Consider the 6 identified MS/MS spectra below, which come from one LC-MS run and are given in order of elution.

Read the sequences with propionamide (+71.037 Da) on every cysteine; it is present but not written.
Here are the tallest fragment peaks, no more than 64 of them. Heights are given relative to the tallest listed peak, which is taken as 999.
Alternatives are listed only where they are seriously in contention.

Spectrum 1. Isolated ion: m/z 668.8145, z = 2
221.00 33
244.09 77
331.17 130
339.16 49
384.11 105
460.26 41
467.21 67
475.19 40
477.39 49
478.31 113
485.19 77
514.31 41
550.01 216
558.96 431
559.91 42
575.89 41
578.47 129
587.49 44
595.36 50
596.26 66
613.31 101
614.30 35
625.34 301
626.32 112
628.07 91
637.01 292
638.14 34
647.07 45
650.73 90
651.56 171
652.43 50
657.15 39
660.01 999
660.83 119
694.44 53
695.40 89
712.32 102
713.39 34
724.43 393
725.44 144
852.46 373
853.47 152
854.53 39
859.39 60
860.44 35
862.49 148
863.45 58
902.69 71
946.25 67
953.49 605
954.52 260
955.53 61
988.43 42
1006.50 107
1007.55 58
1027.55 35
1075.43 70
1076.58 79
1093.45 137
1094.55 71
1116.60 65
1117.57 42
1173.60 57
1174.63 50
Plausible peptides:
* YGYTQVM[+15.9949]FSPK (very strong, 99%)
Modifications: oxidation on M7 | Formula: C62H89N13O18S | Calculated monoisotopic mass: 1335.6169 Da | Intensity explained: 78% | Bond coverage: 9 of 10
Matched peaks:
| m/z | ion |
|---|---|
| 221.00 | b2 |
| 244.09 | y2 |
| 331.17 | y3 |
| 384.11 | b3 |
| 460.26 | y4-H2O |
| 467.21 | b4-H2O |
| 477.39 | y8++ |
| 478.31 | y4 |
| 485.19 | b4 |
| 550.01 | y9-H2O++ |
| 558.96 | y9++ |
| 578.47 | y10-H2O++ |
| 587.49 | y10++ |
| 595.36 | b5-H2O |
| 596.26 | b5-NH3 |
| 613.31 | b5 |
| 614.30 | b5 isotope |
| 625.34 | y5 |
| 626.32 | y5 isotope |
| 660.01 | precursor-H2O++ |
| 694.44 | b6-H2O |
| 695.40 | b6-NH3 |
| 712.32 | b6 |
| 713.39 | b6 isotope |
| 724.43 | y6 |
| 725.44 | y6 isotope |
| 852.46 | y7 |
| 853.47 | y7 isotope |
| 859.39 | b7 |
| 860.44 | b7 isotope |
| 953.49 | y8 |
| 954.52 | y8 isotope |
| 988.43 | b8-H2O |
| 1006.50 | b8 |
| 1007.55 | b8 isotope |
| 1075.43 | b9-H2O |
| 1076.58 | b9-NH3 |
| 1093.45 | b9 |
| 1094.55 | b9 isotope |
| 1116.60 | y9 |
| 1117.57 | y9 isotope |

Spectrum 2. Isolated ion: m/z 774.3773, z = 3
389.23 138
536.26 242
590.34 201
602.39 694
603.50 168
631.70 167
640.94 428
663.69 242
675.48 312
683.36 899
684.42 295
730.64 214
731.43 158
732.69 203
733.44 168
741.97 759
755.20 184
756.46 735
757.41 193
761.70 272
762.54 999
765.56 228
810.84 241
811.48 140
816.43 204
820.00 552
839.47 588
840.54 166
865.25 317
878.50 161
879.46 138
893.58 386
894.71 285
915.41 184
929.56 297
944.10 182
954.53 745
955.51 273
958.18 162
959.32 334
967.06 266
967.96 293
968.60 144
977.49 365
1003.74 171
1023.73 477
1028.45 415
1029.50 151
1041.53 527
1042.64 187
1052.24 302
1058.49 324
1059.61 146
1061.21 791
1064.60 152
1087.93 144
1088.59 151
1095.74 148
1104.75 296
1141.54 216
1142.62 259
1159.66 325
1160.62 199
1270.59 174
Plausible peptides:
* ISDAFDKTVSDTSDGVFFIEK (very strong, 99%)
Modifications: none | Formula: C104H157N23O37 | Calculated monoisotopic mass: 2320.1111 Da | Intensity explained: 51% | Bond coverage: 16 of 20
Matched peaks:
| m/z | ion |
|---|---|
| 389.23 | y3 |
| 536.26 | y4 |
| 590.34 | b11++ |
| 640.94 | b12++ |
| 675.48 | b13-H2O++ |
| 683.36 | y5 |
| 741.97 | b14++ |
| 810.84 | b16-H2O++ |
| 820.00 | b16++ |
| 839.47 | y7 |
| 840.54 | y7 isotope |
| 878.50 | b8 |
| 893.58 | b17++ |
| 954.53 | y8 |
| 955.51 | y8 isotope |
| 958.18 | b18-H2O++ |
| 967.06 | b18++ |
| 967.96 | y17++ |
| 977.49 | b9 |
| 1003.74 | y18++ |
| 1023.73 | b19++ |
| 1041.53 | y9 |
| 1042.64 | y9 isotope |
| 1061.21 | y19++ |
| 1064.60 | b10 |
| 1087.93 | b20++ |
| 1104.75 | y20++ |
| 1142.62 | y10 |

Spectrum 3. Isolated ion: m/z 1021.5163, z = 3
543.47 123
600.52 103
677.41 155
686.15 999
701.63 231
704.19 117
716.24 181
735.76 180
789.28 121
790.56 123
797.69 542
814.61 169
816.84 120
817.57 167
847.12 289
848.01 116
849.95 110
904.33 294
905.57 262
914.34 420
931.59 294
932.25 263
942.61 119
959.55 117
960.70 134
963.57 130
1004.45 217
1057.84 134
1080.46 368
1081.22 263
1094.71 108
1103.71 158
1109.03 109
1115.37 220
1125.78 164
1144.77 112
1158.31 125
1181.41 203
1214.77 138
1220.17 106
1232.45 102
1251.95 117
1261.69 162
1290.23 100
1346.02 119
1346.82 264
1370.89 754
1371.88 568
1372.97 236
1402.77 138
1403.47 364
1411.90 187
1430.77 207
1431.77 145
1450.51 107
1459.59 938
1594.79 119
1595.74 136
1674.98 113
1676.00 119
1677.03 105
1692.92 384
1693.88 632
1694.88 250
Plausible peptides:
* TQALGTMSNPGSDGIYVPESDGALTGGILIK (strong, 90%)
Modifications: none | Formula: C132H216N34O47S | Calculated monoisotopic mass: 3061.5278 Da | Intensity explained: 41% | Bond coverage: 14 of 30
Matched peaks:
| m/z | ion |
|---|---|
| 543.47 | y5 |
| 600.52 | y6 |
| 686.15 | y14++ |
| 701.63 | y7 |
| 716.24 | b15++ |
| 735.76 | y15++ |
| 790.56 | b8 |
| 797.69 | b16++ |
| 814.61 | y8 |
| 847.12 | b17++ |
| 942.61 | y10 |
| 959.55 | y19++ |
| 1057.84 | y11 |
| 1080.46 | y22++ |
| 1144.77 | y12 |
| 1232.45 | b25++ |
| 1346.02 | b28++ |
| 1370.89 | y14 |
| 1371.88 | y14 isotope |
| 1430.77 | b15 |
| 1431.77 | b15 isotope |
| 1692.92 | b17 |

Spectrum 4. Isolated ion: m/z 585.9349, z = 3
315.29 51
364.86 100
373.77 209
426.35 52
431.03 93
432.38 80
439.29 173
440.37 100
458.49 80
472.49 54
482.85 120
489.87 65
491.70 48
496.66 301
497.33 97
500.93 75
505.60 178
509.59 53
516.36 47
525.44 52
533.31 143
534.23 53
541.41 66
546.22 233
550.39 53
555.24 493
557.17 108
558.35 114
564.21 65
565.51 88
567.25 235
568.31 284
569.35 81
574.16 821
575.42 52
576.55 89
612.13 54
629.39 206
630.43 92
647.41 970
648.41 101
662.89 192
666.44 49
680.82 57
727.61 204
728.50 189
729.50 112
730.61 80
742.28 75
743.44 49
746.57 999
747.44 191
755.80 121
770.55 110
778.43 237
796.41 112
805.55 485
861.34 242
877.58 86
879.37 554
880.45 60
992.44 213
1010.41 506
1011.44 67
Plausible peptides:
* TPDSDFDTMVNTWVK (very strong, 99%)
Modifications: none | Formula: C77H114N18O27S | Calculated monoisotopic mass: 1754.7822 Da | Intensity explained: 64% | Bond coverage: 8 of 14
Matched peaks:
| m/z | ion |
|---|---|
| 373.77 | y6++ |
| 432.38 | y3 |
| 439.29 | y7++ |
| 489.87 | y8++ |
| 496.66 | b9-H2O++ |
| 533.31 | y4 |
| 534.23 | y4 isotope |
| 546.22 | b10-H2O++ |
| 555.24 | b10++ |
| 629.39 | y5-H2O |
| 630.43 | y5-H2O isotope |
| 647.41 | y5 |
| 648.41 | y5 isotope |
| 662.89 | b12++ |
| 746.57 | y6 |
| 747.44 | y6 isotope |
| 755.80 | b13++ |
| 770.55 | y13-H2O++ |
| 778.43 | b7 |
| 796.41 | b14-H2O++ |
| 805.55 | b14++ |
| 861.34 | b8-H2O |
| 877.58 | y7 |
| 879.37 | b8 |
| 880.45 | b8 isotope |
| 992.44 | b9-H2O |
| 1010.41 | b9 |
| 1011.44 | b9 isotope |

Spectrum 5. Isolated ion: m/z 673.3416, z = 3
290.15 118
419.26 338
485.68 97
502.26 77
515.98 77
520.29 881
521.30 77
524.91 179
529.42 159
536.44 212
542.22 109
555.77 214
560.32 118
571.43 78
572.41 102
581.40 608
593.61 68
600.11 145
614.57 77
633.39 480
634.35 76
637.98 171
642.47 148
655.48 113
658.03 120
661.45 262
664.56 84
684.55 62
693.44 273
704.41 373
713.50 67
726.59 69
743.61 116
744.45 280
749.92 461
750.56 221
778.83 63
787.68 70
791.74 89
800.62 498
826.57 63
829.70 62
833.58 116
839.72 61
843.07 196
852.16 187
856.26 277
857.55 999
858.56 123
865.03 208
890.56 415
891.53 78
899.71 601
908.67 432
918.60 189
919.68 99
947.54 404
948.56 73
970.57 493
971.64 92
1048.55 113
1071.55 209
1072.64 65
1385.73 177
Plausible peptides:
* AMIEDIAILTGGEAITEDR (very strong, 99%)
Modifications: none | Formula: C85H144N22O32S | Calculated monoisotopic mass: 2017.0038 Da | Intensity explained: 85% | Bond coverage: 15 of 18
Matched peaks:
| m/z | ion |
|---|---|
| 290.15 | y2 |
| 419.26 | y3 |
| 485.68 | b9++ |
| 502.26 | y4-H2O |
| 515.98 | y10-H2O++ |
| 520.29 | y4 |
| 521.30 | y4 isotope |
| 524.91 | y10++ |
| 536.44 | b10++ |
| 542.22 | b5-H2O |
| 555.77 | b11-H2O++ |
| 560.32 | b5 |
| 572.41 | y11-H2O++ |
| 581.40 | y11++ |
| 593.61 | b12++ |
| 633.39 | y5 |
| 634.35 | y5 isotope |
| 637.98 | y12++ |
| 658.03 | b13++ |
| 664.56 | y13-H2O++ |
| 684.55 | b14-H2O++ |
| 693.44 | b14++ |
| 704.41 | y6 |
| 744.45 | b7 |
| 749.92 | b15++ |
| 787.68 | y15++ |
| 791.74 | b16-H2O++ |
| 800.62 | b16++ |
| 833.58 | y7 |
| 843.07 | y16-H2O++ |
| 852.16 | y16++ |
| 856.26 | b17-H2O++ |
| 857.55 | b8 |
| 858.56 | b8 isotope |
| 865.03 | b17++ |
| 890.56 | y8 |
| 891.53 | y8 isotope |
| 899.71 | y17-H2O++ |
| 908.67 | y17++ |
| 947.54 | y9 |
| 948.56 | y9 isotope |
| 970.57 | b9 |
| 971.64 | b9 isotope |
| 1048.55 | y10 |
| 1071.55 | b10 |
| 1072.64 | b10 isotope |
| 1385.73 | b14 |

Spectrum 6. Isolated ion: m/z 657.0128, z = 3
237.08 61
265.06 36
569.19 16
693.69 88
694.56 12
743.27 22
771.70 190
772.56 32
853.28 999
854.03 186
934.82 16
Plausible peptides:
* TYYGVGAALVEDILNKDK (strong, 90%)
Modifications: none | Formula: C89H141N21O29 | Calculated monoisotopic mass: 1968.0204 Da | Intensity explained: 84% | Bond coverage: 4 of 17
Matched peaks:
| m/z | ion |
|---|---|
| 237.08 | a2 |
| 265.06 | b2 |
| 693.69 | y13++ |
| 743.27 | y14++ |
| 771.70 | y15++ |
| 853.28 | y16++ |

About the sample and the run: Differential ultracentrifugation (10 000 S and 100 S), protein extraction, SDS-PAGE with 10 slices per lane, in-gel trypsin digestion, C18 ZipTip cleanup, Easy-nLC II nano-HPLC with LTQ Orbitrap Velos MS/MS. Experimental condition: run type: fraction series; organism: Methanosaeta and Candidatus Velamenicoccus archaeovorus (enrichment culture); material: cells; medium: methanogenic medium with limonene as carbon source; extract: 10 000 S pellet (10kS cells); fraction: gel slice 04. The digest was prepared with trypsin. Peptides were fragmented with CID and the spectra were recorded on LTQ Orbitrap Velos. Fragments were measured at unit resolution, so match them within 0.5 m/z.